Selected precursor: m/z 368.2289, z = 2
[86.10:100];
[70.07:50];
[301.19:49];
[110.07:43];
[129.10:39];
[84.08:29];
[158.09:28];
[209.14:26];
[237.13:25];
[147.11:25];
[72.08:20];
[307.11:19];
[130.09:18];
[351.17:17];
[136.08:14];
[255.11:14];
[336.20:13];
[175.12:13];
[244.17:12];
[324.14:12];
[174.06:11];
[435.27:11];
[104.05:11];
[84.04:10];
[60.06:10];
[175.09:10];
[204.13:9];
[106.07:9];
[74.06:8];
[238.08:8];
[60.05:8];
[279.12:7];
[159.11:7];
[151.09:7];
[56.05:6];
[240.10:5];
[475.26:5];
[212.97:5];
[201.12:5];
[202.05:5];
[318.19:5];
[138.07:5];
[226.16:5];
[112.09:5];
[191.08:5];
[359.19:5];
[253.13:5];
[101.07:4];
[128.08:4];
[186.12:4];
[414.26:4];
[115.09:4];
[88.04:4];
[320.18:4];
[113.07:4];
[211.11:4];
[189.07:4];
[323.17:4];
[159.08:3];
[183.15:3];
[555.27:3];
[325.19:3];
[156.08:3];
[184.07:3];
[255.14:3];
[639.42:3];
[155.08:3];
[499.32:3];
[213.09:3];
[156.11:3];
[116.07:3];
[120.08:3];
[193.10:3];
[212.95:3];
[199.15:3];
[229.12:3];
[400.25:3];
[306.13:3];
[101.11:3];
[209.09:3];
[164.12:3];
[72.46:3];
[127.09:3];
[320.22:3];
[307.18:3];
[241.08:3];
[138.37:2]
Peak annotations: 147.11 -> y(1); 204.13 -> y(2); 301.19 -> y(3); 400.25 -> y(4); 499.32 -> y(5); 237.13 -> b(2); 336.20 -> b(3); 435.27 -> b(4); 129.10 -> y(1)-H2O; 130.09 -> y(1)-NH3; 186.12 -> y(2)-H2O; 318.19 -> b(3)-H2O; 209.14 -> a(2); 70.07 -> imm. P; 72.08 -> imm. V; 84.08 -> imm. K-NH3; 101.11 -> imm. K; 110.07 -> imm. H
Ranked matches:
* HVVVPGK - 0.98
Theoretical neutral mass: 734.4439 Da
Intensity explained: 42%
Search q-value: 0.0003
Protein match: STAM-binding protein (STAMBP, F6PXF3)
Residues: 277-283
Neutral mass: 734.443 Da

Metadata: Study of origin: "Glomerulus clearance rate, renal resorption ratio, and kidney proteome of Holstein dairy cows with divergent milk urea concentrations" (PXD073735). The sample was sourced from Bos taurus. Conditions of this sample: strain: German Holstein; material: kidney cortex and medulla; medium: total mixed ration, 15% crude protein. The proteins underwent trypsin digestion. The mass spectrometer used for acquisition was Q Exactive HF.